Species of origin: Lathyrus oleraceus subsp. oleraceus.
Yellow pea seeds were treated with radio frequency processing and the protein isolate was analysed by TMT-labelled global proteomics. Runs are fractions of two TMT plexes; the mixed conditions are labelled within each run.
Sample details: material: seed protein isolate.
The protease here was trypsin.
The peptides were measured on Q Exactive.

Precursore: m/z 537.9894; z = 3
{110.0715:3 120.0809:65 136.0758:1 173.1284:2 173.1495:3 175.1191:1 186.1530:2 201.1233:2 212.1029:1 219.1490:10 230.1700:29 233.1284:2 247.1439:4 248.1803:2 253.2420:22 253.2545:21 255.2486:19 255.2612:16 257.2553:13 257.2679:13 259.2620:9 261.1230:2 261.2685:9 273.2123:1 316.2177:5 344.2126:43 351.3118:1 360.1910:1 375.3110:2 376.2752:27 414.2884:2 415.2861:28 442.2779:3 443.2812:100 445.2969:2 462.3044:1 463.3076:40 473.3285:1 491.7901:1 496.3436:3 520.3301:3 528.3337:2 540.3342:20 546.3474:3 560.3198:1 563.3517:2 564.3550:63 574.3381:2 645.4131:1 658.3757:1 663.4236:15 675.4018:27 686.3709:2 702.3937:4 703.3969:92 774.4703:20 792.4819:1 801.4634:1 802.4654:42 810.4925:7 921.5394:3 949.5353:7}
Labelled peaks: 120.0809: F immonium, 136.0758: Y immonium, 173.1284: int(VT-CO), 201.1233: int(VT), 219.1490: int(VF-CO), 230.1700: tag ion, 233.1284: int(PY-CO), 247.1439: int(VF), 261.1230: int(PY), 316.2177: a1, 344.2126: b1, 360.1910: int(VPY), 376.2752: y1, 415.2861: a2, 443.2812: b2, 445.2969: y2-H2O, 463.3076: y2, 540.3342: b3, 546.3474: y3-H2O, 564.3550: y3, 645.4131: y4-H2O, 663.4236: y4, 675.4018: a4, 686.3709: b4-NH3, 703.3969: b4, 774.4703: a5, 792.4819: y5-H2O, 802.4654: b5, 810.4925: y5, 921.5394: a6, 949.5353: b6
Best hit: (+229.16)-NVPYVFVTSK(+229.16) (confidence 0.99)
Intensity explained: 80% | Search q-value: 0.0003 | Precursor neutral mass: 1610.946 Da